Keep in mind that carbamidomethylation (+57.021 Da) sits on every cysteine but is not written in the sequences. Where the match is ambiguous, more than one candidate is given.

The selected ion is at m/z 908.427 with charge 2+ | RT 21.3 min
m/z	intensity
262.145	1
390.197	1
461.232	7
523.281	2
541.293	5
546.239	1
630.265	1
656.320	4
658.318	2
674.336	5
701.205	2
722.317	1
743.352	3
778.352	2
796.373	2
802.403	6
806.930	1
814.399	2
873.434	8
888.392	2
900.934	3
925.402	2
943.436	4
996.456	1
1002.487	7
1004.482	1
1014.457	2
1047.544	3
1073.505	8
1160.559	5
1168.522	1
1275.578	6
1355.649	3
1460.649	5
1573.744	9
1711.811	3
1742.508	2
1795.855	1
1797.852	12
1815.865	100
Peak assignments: 262.145 (y2); 390.197 (y3); 461.232 (y4); 674.336 (y6); 802.403 (y7); 873.434 (y8); 1002.487 (y9); 1073.505 (y10); 1160.559 (y11); 1275.578 (y12); 1460.649 (y14); 1573.744 (y15); 541.293 (b5); 656.320 (b6); 743.352 (b7); 814.399 (b8); 943.436 (b9); 1014.457 (b10); 1355.649 (b13); 722.317 (y14-NH3^2+); 523.281 (b5-H2O); 796.373 (b8-H2O); 996.456 (b10-H2O); 1815.865 (p)
Best hit: ELINADSAEAQNVAQDK
Probability correct: 0.99
PTMs: none
Elemental formula: C74H122N22O31
Theoretical neutral mass: 1814.8646 Da
Explained intensity: 84%
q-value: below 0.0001
Source protein: Ran GTPase activating protein 1 (PDIGIT_LOCUS4587, A0A9W4UC40)
Protein's organism: Periconia digitata
Measured neutral mass: 1814.839 Da
Order not fixed by the main ion series: E1-L2, N4-A5, N12-V13, D16-K17

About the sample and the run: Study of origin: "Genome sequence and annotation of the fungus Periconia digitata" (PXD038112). Sample species: Periconia digitata. Recorded for this sample: strain: Y3 (CNCM I-4278); material: mycelium. Proteolysis was carried out with trypsin. Spectra from timsTOF Pro.